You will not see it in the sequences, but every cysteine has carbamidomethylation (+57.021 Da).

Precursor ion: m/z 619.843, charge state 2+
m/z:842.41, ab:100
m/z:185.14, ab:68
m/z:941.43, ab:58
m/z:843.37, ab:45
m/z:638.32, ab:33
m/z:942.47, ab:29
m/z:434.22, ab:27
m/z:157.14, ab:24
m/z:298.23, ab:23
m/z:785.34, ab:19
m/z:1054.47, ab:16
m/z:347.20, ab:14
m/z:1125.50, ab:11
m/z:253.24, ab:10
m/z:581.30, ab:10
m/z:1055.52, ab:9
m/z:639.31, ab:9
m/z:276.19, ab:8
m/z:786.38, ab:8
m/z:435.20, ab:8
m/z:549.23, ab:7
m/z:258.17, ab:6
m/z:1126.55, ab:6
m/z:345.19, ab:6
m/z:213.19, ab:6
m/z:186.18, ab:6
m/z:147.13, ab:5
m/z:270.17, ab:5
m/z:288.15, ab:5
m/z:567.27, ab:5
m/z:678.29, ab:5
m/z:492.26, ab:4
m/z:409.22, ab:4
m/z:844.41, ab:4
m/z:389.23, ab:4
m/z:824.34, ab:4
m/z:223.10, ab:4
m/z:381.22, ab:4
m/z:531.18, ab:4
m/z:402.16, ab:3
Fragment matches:
147.13: y1
276.19: y2
347.20: y3
434.22: y4
581.30: y5
638.32: y6
785.34: y7
842.41: y8
941.43: y9
1054.47: y10
1125.50: y11
185.14: b2
298.23: b3
258.17: y2-H2O
824.34: y8-H2O
157.14: a2
270.17: a3
435.20: y4 13C
639.31: y6 13C
786.38: y7 13C
843.37: y8 13C
942.47: y9 13C
1055.52: y10 13C
1126.55: y11 13C
Peptide candidates:
#1 IAIVGFGFSAEK (very high, 99%)
PTMs: none
Calculated monoisotopic mass: 1237.6707 Da
Bond coverage: 11 of 11
Protein: Oxidoreductase-like (Tery_4981, Q10V29)
Protein's organism: Trichodesmium erythraeum
Measured neutral mass: 1237.671 Da
Residues whose order the peaks leave open: none

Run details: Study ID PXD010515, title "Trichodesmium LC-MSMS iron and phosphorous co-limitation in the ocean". The biological source of the sample is Trichodesmium erythraeum IMS101. Sample details: strain: IMS101. Peptides were generated by digestion with trypsin. Instrument of acquisition: Orbitrap Fusion. Fragment tolerance: 0.5 m/z.